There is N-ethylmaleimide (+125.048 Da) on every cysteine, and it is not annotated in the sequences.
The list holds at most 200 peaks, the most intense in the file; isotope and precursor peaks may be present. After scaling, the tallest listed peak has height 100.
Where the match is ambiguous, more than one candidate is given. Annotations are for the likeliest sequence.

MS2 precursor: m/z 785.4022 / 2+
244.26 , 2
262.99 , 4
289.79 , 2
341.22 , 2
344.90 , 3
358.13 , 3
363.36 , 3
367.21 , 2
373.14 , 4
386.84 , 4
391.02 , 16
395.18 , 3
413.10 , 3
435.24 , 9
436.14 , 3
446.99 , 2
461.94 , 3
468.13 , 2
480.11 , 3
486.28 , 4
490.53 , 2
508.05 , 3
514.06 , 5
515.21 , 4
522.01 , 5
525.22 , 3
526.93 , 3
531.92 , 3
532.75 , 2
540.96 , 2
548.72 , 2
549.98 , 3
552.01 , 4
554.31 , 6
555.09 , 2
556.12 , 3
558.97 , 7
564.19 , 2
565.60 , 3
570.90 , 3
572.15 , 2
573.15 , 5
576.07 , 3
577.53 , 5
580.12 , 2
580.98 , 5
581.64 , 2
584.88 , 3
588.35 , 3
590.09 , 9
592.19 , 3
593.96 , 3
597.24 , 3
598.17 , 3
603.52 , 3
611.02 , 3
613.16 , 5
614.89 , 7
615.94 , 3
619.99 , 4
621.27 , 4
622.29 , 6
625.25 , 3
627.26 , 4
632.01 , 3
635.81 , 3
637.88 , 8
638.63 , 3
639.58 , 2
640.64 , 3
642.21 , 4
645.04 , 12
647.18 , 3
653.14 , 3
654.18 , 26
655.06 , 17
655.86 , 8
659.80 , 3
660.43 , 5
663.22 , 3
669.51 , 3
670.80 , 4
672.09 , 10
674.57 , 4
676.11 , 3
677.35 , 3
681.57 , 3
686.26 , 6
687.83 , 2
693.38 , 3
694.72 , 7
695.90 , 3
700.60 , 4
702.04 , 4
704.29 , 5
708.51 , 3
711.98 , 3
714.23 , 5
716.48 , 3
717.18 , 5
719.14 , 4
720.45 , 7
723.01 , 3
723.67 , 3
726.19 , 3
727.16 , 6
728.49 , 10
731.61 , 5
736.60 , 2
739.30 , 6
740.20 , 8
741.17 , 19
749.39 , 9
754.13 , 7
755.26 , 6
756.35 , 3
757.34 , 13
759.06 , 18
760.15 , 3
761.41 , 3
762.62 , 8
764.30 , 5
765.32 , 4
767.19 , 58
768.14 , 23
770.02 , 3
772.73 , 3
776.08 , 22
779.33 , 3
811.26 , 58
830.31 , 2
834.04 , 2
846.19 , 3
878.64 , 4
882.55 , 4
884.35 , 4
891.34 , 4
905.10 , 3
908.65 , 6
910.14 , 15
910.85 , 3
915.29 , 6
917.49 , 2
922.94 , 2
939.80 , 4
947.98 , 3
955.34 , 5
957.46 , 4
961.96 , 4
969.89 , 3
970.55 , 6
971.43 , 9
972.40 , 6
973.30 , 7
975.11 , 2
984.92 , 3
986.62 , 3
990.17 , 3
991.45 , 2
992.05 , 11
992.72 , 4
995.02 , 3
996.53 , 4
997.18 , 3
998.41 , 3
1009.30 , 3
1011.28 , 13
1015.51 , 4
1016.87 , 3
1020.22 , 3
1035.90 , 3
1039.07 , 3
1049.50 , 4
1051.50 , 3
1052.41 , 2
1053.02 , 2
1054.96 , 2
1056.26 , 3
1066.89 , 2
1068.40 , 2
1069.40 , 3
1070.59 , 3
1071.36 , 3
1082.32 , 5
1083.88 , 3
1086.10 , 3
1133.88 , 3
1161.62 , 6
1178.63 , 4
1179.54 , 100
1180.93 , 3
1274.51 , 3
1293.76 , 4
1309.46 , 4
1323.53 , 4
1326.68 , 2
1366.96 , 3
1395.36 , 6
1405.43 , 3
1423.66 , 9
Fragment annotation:
  811.26 y7
  910.14 y8
  1011.28 y9
  1179.54 y11
  590.09 y11++
  654.18 y12++
  262.99 b2
  759.06 b7
  915.29 b9
  1423.66 b13
  741.17 b7-H2O
  391.02 b3 or y3
  776.08 precursor-H2O++
  760.15 b7 13C
Interpretation: FDQPATVGVTYMLK 99%
PTMs: none
Calculated monoisotopic mass: 1568.7909 Da
Explained intensity: 28%
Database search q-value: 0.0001
Observed mass: 1568.790 Da

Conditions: Proteins were cut into peptides with trypsin. The instrument was Orbitrap Fusion Lumos, and the fragmentation method was CID. Fragment m/z values are accurate only to about 0.5.